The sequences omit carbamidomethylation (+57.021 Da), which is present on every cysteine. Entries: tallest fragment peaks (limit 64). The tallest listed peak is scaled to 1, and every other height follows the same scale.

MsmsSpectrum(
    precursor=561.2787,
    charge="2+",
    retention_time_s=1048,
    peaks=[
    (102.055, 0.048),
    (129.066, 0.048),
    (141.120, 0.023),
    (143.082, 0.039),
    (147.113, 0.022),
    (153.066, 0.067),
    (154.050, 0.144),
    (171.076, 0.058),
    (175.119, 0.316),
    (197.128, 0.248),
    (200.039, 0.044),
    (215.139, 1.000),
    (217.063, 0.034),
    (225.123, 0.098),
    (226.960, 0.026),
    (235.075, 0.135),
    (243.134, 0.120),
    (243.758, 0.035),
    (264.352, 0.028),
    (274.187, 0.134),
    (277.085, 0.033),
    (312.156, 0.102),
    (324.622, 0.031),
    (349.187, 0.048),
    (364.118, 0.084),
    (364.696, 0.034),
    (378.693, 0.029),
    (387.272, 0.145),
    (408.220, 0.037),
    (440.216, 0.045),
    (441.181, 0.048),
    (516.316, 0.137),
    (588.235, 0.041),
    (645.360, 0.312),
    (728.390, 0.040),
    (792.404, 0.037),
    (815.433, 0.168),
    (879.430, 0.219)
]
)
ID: EISM[Oxidation]EELVR - 0.99
Modified residues: oxidation on M4
Formula: C46H80N12O18S
Monoisotopic mass: 1120.5434 Da
Mass error: -0.5 ppm
Matched intensity: 72%
Observed mass: 1120.543 Da
Fragment annotation: 102.06 = a1, 175.12 = y1, 215.14 = a2, 217.06 = internal-SM[Oxidation]-H2O, 225.12 = b2-H2O, 235.08 = internal-SM[Oxidation], 243.13 = b2, 274.19 = y2, 277.09 = internal-M[Oxidation]E, 312.16 = b3-H2O, 364.12 = internal-SM[Oxidation]E, 387.27 = y3, 408.22 = y7-CH4SO^2, 440.22 = y7^2, 516.32 = y4, 588.24 = b5-H2O, 645.36 = y5, 728.39 = y6-CH4SO, 879.43 = y7

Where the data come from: Sample source (organism): Xenopus laevis. Recorded for this sample: material: egg extract replicating chromatin; fraction: band 02. The digest was prepared with trypsin. The spectra were recorded on Orbitrap Fusion Lumos.